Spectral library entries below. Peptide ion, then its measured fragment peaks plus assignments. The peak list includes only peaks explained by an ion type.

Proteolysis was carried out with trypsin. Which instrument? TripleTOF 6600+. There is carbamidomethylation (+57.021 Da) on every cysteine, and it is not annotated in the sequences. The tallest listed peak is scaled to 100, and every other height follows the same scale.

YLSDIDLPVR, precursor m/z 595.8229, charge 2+
136.076;13 [imm(Y)]
173.128;8 [int(LS-CO)]
201.124;4 [int(LS)]
249.157;37 [a2]
277.156;15 [b2]
316.150;6 [int(LSD)]
371.236;8 [y3]
484.321;17 [y4]
592.302;6 [b5]
599.354;13 [y5]
712.433;15 [y6]
827.463;13 [y7]
896.483;4 [y8-H2O]
914.494;100 [y8]
1027.577;8 [y9]
Match confidence: confident, 99%